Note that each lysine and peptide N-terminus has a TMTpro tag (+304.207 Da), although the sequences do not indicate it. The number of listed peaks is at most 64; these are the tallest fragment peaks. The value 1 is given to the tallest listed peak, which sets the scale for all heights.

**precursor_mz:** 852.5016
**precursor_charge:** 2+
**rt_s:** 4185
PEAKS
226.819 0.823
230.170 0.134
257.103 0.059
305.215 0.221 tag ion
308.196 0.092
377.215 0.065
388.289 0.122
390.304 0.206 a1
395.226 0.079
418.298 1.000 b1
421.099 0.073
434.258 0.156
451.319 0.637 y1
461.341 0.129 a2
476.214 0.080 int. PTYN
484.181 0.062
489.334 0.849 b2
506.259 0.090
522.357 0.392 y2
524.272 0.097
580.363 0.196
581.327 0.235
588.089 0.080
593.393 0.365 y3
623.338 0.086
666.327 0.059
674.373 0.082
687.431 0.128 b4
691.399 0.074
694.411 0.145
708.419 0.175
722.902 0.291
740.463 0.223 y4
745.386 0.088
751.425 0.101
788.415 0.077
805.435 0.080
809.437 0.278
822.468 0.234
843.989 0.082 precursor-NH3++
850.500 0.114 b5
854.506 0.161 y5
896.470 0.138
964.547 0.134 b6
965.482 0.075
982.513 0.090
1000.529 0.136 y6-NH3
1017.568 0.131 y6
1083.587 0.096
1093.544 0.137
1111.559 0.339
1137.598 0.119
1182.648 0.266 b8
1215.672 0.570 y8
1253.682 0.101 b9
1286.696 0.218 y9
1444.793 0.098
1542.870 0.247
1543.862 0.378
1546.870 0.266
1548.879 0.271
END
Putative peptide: LAPTYNFAAK (0.99)
PTMs: only the fixed ones; Formula: C68[13C]14H128N14[15N]4O20; Monoisotopic mass: 1702.9903 Da; Error: -1.0 ppm; Matched intensity: 49%; Backbone bonds with an ion: 8 of 9; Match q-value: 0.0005; Source protein: CDP-D-glucose-4,6-dehydratase (rfbG, Q6MMG6); Protein positions: 254-263
Likely interfering peptide: EFIDSSQPPLSEVNQEK (3+, m/z 852.45): y2 580.363, b2 581.327, b3 694.411, y3 708.419, b4 809.437, y4 822.468, b5 896.470, b7 1111.559, y7 1137.598, y10 1444.793

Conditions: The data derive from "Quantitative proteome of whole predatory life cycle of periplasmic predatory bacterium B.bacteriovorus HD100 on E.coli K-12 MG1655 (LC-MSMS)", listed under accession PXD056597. Species: Bdellovibrio bacteriovorus HD100. Digestion enzyme: trypsin. Instrument of acquisition: Orbitrap Fusion Lumos.